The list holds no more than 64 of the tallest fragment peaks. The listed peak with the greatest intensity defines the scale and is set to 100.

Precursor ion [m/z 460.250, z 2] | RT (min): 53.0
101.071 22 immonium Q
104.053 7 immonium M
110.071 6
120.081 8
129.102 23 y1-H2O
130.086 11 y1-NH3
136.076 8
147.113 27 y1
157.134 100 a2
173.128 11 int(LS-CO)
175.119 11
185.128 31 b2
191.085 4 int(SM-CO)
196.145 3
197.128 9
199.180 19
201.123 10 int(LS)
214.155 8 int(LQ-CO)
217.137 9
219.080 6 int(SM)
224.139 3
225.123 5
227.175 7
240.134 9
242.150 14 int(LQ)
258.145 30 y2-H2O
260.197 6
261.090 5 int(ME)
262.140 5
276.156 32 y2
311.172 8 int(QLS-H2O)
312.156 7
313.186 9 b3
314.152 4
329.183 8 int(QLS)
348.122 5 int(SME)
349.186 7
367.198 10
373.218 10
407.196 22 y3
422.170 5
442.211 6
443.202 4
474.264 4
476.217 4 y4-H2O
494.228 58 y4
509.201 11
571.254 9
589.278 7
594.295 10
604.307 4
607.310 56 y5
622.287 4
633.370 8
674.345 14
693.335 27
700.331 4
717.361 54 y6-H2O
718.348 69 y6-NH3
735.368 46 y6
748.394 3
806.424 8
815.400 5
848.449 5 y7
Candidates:
1) ALQLSMEK | 99%
PTMs: none
Monoisotopic mass: 918.4845 Da
Share of listed intensity explained: 71%
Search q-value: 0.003
Source protein: T-complex protein 1 subunit eta (g.26157, A0A1B6F0B1)
Protein positions: 127-134
Precursor neutral mass: 918.485 Da
Order not fixed by the main ion series: none

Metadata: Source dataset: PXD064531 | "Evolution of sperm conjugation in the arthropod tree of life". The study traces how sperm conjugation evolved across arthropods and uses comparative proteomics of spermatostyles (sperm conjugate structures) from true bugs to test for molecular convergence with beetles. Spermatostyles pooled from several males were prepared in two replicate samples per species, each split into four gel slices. Sample details: organism: Cuerna striata; material: spermatostyles (pooled from several males); extract: SDS-PAGE gel slice, in-gel tryptic digest; fraction: gel slice 3. Enzyme used for proteolysis: trypsin. Note that the instrument was Orbitrap Fusion Lumos.